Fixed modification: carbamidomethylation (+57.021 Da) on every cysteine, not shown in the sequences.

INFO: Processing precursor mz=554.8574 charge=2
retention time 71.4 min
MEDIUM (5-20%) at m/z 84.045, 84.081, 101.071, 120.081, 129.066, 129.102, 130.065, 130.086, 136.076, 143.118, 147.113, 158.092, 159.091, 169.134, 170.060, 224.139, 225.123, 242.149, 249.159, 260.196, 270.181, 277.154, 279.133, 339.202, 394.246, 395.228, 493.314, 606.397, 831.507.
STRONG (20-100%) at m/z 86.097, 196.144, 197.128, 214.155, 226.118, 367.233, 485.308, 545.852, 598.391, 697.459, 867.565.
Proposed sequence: QIGLVLPQLK (99%)
Monoisotopic mass: 1107.7016 Da; Precursor mass error: -1.2 ppm; Intensity explained: 74%; Bond coverage: 6 of 9; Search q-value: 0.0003; Protein match: Rhamnulose-1-phosphate aldolase (PBR_0701, D8DYG1); Position in protein: 61-70; Measured neutral mass: 1107.700 Da; Stretches of unproven order: Q1-I2, G3-L4, P7-Q8
Marked peaks: 147.113 = y1 | 260.196 = y2 | 485.308 = y4 | 598.391 = y5 | 697.459 = y6 | 867.565 = y8 | 242.149 = b2 | 129.102 = y1-H2O | 130.086 = y1-NH3 | 224.139 = b2-H2O | 225.123 = b2-NH3 | 394.246 = b4-H2O | 395.228 = b4-NH3 | 493.314 = b5-H2O | 606.397 = b6-H2O | 831.507 = b8-H2O | 101.071 = a1 | 214.155 = a2 | 545.852 = parent-H2O²⁺ | 226.118 = internal-PQ | 270.181 = internal-GLV | 339.202 = internal-LPQ | 84.045 = Q-NH3 immonium | 84.081 = K-NH3 immonium | 86.097 = L/I immonium

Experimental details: Species: Segatella baroniae B14. Cleavage enzyme: trypsin. The fragmentation method was HCD, and the measurements were made on Q Exactive HF.